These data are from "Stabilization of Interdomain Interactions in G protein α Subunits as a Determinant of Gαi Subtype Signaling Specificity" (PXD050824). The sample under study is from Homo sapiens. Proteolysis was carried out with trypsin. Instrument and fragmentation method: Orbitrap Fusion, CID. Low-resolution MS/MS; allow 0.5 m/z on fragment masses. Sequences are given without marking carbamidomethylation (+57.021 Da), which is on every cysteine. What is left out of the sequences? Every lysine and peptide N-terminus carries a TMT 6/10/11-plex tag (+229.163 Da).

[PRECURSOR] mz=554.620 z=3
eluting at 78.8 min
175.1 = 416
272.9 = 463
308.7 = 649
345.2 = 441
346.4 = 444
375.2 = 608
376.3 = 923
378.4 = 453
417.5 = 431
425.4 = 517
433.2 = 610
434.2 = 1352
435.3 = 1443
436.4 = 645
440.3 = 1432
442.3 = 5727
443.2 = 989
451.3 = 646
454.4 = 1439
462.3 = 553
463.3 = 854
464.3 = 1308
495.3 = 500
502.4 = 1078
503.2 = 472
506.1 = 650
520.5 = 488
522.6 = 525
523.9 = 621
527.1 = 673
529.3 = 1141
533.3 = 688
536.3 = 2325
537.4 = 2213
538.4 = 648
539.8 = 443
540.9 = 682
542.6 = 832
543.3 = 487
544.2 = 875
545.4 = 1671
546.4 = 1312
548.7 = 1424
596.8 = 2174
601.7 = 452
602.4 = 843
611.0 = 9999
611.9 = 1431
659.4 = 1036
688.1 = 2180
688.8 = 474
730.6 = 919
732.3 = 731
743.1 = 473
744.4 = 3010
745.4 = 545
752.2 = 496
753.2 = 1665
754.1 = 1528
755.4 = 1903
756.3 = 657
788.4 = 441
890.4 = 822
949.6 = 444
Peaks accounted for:
  611.0 b(9)^2
  442.3 y(4)
  744.4 b(12)^2
  688.1 b(11)^2
  755.4 y(7)
  454.4 b(6)^2
  548.7 p-H2O^3
  659.4 y(12)^2 or b(10)^2
  443.2 y(4) isotope
  756.3 y(7) isotope
  308.7 b(3)^2
  523.9 y(10)^2
  495.3 y(9)^2
  378.4 y(7)^2
  175.1 y(1)
Top candidate: DRDGSFPSEPGLR (high)
Calculated mass: 1660.8372 Da
Backbone bonds with an ion: 6 of 12
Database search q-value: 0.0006
Protein match: Cdc42 effector protein 1 (CDC42EP1, Q00587)
Location: 176-188
Species: Homo sapiens
Measured neutral mass: 1660.838 Da